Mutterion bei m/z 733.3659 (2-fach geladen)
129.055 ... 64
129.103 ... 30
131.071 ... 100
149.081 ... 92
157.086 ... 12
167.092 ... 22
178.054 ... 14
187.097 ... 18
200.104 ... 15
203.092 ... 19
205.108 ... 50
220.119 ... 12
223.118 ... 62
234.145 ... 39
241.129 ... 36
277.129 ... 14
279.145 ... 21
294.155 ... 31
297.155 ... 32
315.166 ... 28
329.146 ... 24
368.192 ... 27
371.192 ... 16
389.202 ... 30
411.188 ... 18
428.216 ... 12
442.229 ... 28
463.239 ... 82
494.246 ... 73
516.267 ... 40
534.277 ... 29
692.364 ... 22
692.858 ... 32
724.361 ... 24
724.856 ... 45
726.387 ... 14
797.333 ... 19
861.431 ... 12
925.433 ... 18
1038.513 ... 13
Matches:
* QAEVLKAEM[+15.9949]TDSK (prob. 0.99)
Molecular formula: C60H104N16O24S | Calculated mass: 1464.7130 Da | Mass error: +2.9 ppm | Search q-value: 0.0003 | Source protein: Nonsense-mediated mRNA decay factor SMG7 (Smg7, Q5RJH6) | Taxon: Mus musculus | Measured neutral mass: 1464.717 Da | Stretches of unproven order: Q1-A2, A7-D11, S12-K13
Assigned peaks:
* 234.145 = y2
* 797.333 = y7
* 925.433 = y8
* 1038.513 = y9
* 200.104 = b2
* 329.146 = b3
* 428.216 = b4
* 129.103 = y1-H2O
* 861.431 = y8-CH4SO
* 411.188 = b4-NH3
* 724.361 = precursor-H2O++
* 724.856 = precursor-NH3++

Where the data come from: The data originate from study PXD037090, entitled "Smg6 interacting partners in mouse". This one is from Mus musculus. Experimental condition: material: testis lysate; treatment: immunoprecipitation with anti-SMG7. The protease used was trypsin. Acquired on LTQ Orbitrap Elite with HCD.